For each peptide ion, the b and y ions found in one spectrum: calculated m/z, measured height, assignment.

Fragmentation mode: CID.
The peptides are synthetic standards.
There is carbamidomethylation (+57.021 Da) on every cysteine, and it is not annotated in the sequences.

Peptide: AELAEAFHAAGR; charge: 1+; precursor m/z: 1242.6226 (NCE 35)
374.215 1 y4
511.274 5 y5
514.251 1 b5
585.288 2 b6
658.342 4 y6
729.379 63 y7
732.356 6 b7
858.422 3 y8
869.415 37 b8
929.459 6 y9
940.452 52 b9
1011.489 35 b10
1042.543 100 y10
1068.511 24 b11
1171.585 3 y11

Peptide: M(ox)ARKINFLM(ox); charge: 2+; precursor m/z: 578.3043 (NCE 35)
279.137 16 y2
375.181 11 b3
426.206 5 y3
439.239 11 b7++
495.781 100 b8++
503.276 11 b4
504.787 11 y8++
540.249 5 y4
616.360 21 b5
730.403 21 b6
877.471 16 b7
990.555 21 b8

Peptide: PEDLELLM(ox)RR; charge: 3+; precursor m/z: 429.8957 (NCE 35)
175.119 2 y1
227.103 8 b2
342.130 7 b3
352.715 22 y5++
417.237 3 y6++
473.779 20 y7++
531.292 100 y8++
557.284 2 b9++
584.256 5 b5
595.814 53 y9++

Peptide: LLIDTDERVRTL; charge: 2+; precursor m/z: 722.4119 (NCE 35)
227.175 4 b2
340.259 2 b3
387.235 50 y6++
389.251 5 y3
444.749 4 y7++
455.286 3 b4
478.756 2 b8++
488.319 7 y4
495.272 70 y8++
528.290 1 b9++
552.786 9 y9++
556.334 3 b5
606.341 24 b10++
609.328 10 y10++
644.420 15 y5
656.865 15 b11++
665.870 100 y11++
671.361 9 b6
773.463 28 y6
800.404 2 b7
888.490 2 y7
956.505 5 b8
989.537 2 y8
1055.573 2 b9
1104.564 2 y9

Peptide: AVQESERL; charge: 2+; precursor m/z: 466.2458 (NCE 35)
171.113 9 b2
288.203 6 y2
299.171 13 b3
381.193 100 y6++
400.698 16 b7++
417.246 8 y3
428.214 9 b4
430.727 4 y7++
504.278 20 y4
515.246 4 b5
633.320 35 y5
644.289 1 b6
761.379 32 y6
800.390 6 b7

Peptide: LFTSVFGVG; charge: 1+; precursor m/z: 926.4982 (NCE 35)
548.308 14 b5
666.346 4 y7
695.376 14 b6
752.398 14 b7
851.466 100 b8

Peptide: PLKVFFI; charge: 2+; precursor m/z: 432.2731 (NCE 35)
132.102 10 y1
211.144 18 b2
219.657 3 b4++
279.170 29 y2
293.192 3 b5++
327.205 3 y5++
339.239 9 b3
366.726 100 b6++
426.239 4 y3
438.307 5 b4
585.376 25 b5
653.402 66 y5
732.444 48 b6
766.486 27 y6

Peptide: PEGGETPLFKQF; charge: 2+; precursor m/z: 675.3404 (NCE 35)
227.103 16 b2
284.124 8 b3
294.145 18 y2
341.146 7 b4
390.226 3 y6++
422.240 33 y3
440.750 1 y7++
470.188 26 b5
505.271 7 y8++
528.772 5 b10++
533.782 5 y9++
562.293 7 y10++
569.308 40 y4
571.236 52 b6
592.801 84 b11++
626.814 25 y11++
668.289 5 b7
682.392 5 y5
779.445 100 y6
781.373 40 b8
880.493 58 y7
928.441 41 b9
1009.535 7 y8
1056.536 82 b10
1066.557 8 y9
1123.578 52 y10
1184.595 4 b11
1252.621 5 y11

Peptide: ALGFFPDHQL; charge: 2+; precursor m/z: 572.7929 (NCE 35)
185.128 8 b2
242.150 15 b3
378.687 4 y6++
389.218 23 b4
397.219 4 y3
452.222 14 y7++
480.732 16 y8++
507.246 13 b9++
512.246 3 y4
536.287 51 b5
537.274 20 y9++
609.299 100 y5
633.340 2 b6
748.366 1 b7
756.367 77 y6
885.425 2 b8
903.436 16 y7
960.457 44 y8

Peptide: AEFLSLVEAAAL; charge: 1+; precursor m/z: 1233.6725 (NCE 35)
461.239 2 b4
573.324 2 y6
661.356 3 b6
686.408 5 y7
760.424 2 b7
773.440 19 y8
886.524 27 y9
889.467 4 b8
960.504 42 b9
1031.541 38 b10
1033.593 7 y10
1102.578 100 b11

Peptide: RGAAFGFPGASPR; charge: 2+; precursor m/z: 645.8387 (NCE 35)
214.130 2 b2
272.172 21 y2
280.651 2 b6++
285.167 4 b3
354.185 3 b7++
356.204 6 b4
359.204 10 y3
394.706 3 y8++
402.711 2 b8++
430.241 6 y4
431.222 6 b9++
466.741 5 b10++
468.240 3 y9++
487.262 8 y5
503.272 10 b5
510.257 6 b11++
539.277 5 y11++
558.783 6 b12++
560.294 18 b6
567.788 46 y12++
584.315 53 y6
707.362 84 b7
731.383 12 y7
788.405 33 y8
804.415 4 b8
861.437 18 b9
932.474 43 b10
935.473 23 y9
1006.510 15 y10
1019.506 100 b11
1077.548 18 y11
1116.558 14 b12
1134.569 79 y12

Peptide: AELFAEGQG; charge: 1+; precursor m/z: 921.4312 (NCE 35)
314.171 4 b3
390.162 4 y4
461.199 17 y5
532.277 10 b5
608.267 12 y6
661.319 53 b6
718.341 19 b7
721.352 14 y7
846.399 100 b8

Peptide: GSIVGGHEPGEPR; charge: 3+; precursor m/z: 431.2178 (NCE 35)
258.145 9 b3
272.172 6 y2
278.148 3 y5++
357.213 17 b4
411.199 1 y7++
414.235 3 b5
439.709 13 y8++
458.236 2 y4
468.220 100 y9++
510.741 2 b11++
517.754 100 y10++
555.289 4 y5
574.296 10 y11++

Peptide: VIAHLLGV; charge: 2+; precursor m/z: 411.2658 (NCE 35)
118.086 4 y1
175.108 35 y2
211.132 5 b4++
213.160 28 b2
284.197 1 b3
288.192 5 y3
305.190 3 y6++
324.216 4 b6++
352.726 57 b7++
361.732 3 y7++
401.276 3 y4
421.256 2 b4
534.340 8 b5
538.335 3 y5
609.372 100 y6
647.424 70 b6
704.445 29 b7
722.456 9 y7